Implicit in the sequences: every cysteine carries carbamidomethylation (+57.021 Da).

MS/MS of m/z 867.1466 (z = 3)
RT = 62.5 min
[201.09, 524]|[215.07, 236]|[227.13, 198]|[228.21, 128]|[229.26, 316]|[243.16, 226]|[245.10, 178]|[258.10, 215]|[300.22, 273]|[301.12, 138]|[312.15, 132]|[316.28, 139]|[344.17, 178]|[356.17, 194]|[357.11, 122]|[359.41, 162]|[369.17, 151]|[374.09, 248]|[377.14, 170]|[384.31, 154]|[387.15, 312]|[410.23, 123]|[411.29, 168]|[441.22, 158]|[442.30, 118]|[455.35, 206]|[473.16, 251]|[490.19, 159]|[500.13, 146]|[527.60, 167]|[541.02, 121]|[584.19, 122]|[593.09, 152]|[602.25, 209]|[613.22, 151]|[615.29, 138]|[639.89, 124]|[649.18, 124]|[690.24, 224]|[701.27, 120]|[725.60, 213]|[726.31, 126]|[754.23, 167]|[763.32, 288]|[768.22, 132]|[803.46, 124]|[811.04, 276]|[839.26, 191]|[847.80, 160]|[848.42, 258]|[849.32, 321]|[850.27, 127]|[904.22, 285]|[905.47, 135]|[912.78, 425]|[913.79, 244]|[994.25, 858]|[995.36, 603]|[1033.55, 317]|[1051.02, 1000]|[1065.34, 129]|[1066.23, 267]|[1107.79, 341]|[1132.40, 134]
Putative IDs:
* AEGEILYEGLNILGGNINVVSLRR, 90%
Monoisotopic mass: 2598.4129 Da | Backbone bonds with an ion: 9 of 23 | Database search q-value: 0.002 | Source protein: Phosphate import ATP-binding protein PstB 2 (pstB2, P46341) | Protein positions: 80-103 | Protein's organism: Bacillus subtilis | Measured neutral mass: 2598.418 Da | Order not fixed by the main ion series: A1-E2, G9-L10, N11-L13, G14-R24
Ions assigned:
- 1051.02: y19 2+
- 994.25: y18 2+
- 201.09: b2
- 912.78: y17 2+
- 387.15: b4
- 763.32: y14 2+
- 848.42: y16 2+
- 258.10: b3
- 593.09: y11 2+
- 369.17: b4-H2O
- 613.22: b6
- 500.13: b5

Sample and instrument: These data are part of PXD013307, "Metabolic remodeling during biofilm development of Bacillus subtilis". The sample was taken from Bacillus subtilis subsp. subtilis NCIB 3610 = ATCC 6051 = DSM 10. Sample details: strain: NCIB 3610; material: pellicle biofilm cells; time: 28 h. The digesting enzyme was trypsin. Fragmentation: HCD. Low-resolution MS/MS; allow 0.5 m/z on fragment masses.